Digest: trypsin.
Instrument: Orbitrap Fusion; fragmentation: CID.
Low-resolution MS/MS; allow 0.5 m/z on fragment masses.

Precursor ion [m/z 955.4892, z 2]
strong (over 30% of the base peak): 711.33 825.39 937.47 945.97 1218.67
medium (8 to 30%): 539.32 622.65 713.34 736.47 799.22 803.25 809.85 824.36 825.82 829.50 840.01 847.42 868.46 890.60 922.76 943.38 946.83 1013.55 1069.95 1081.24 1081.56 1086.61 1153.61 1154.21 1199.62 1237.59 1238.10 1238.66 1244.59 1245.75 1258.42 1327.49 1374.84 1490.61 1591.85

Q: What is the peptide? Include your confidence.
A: FIFQGVHEQIQYTTAK (0.99)

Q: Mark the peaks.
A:
| m/z | ion |
|---|---|
| 711.33 | y(6) |
| 824.36 | y(7) |
| 1081.56 | y(9) |
| 1218.67 | y(10) |
| 1374.84 | y(12) |
| 825.39 | y(14)(2+) |
| 829.50 | b(7) |
| 1086.61 | b(9) |
| 1199.62 | b(10) |
| 1327.49 | b(11) |
| 1490.61 | b(12) |
| 1591.85 | b(13) |

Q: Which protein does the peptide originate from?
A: CobW C-terminal domain-containing protein (AB1Y20_000960, A0AB34KC63), residues 436 to 451.